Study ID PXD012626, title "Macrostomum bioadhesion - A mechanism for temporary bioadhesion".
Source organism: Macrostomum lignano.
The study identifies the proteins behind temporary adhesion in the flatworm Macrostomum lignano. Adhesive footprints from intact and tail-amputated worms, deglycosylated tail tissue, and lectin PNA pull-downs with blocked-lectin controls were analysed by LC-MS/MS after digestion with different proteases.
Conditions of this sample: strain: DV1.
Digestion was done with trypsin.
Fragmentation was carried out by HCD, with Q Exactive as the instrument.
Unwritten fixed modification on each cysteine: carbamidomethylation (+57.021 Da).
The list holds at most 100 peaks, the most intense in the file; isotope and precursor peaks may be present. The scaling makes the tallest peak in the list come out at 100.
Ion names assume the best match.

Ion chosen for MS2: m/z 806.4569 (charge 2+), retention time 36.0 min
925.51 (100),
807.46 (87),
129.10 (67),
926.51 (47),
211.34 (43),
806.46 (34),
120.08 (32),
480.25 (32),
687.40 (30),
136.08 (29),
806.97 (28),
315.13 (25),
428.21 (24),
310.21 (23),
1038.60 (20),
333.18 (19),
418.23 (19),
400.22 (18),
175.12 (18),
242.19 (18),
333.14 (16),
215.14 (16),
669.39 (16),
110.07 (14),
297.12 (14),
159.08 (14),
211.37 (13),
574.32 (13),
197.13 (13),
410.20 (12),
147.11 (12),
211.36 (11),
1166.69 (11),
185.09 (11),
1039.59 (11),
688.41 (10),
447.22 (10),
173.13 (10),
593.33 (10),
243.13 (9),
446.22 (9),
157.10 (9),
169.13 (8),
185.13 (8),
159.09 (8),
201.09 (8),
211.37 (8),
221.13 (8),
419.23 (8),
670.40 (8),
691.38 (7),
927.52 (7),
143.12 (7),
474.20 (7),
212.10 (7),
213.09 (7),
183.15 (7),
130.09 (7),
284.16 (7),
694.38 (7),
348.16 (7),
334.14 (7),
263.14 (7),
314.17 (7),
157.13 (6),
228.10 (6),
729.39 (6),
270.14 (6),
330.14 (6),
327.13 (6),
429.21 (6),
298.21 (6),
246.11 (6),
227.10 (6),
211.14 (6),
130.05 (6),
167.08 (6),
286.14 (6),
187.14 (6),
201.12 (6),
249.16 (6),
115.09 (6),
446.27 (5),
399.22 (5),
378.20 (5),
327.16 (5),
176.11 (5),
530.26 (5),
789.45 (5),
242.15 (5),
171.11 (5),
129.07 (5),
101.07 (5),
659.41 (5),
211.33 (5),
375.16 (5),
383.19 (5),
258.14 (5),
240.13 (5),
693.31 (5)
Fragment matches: 175.12 y1 +R; 446.27 y4 +TLG; 729.39 y7 +GPE; 925.51 y9 +PV; 1038.60 y10 +I; 1166.69 y11 +K; 159.08 b2 +TG; 246.11 b3 +S; 333.14 b4 +S; 446.22 b5 +I; 574.32 b6 +K; 687.40 b7 +I; 228.10 b3-H2O; 315.13 b4-H2O; 428.21 b5-H2O; 669.39 b7-H2O; 418.23 a5; 659.41 a7; 310.21 internal IPV; 480.25 internal PVGPE; 334.14 b4 isotope; 419.23 a5 isotope; 429.21 b5-H2O isotope; 670.40 b7-H2O isotope; 688.41 b7 isotope; 926.51 y9 isotope; 927.52 y9 2nd isotope; 1039.59 y10 isotope
Rank 1: TGSSIKIPVGPETLGR - near certain, 99%
PTMs: none; Molecular formula: C70H122N20O23; Matched intensity: 38%; Bonds covered: 9 of 15; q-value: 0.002; Neutral mass: 1610.899 Da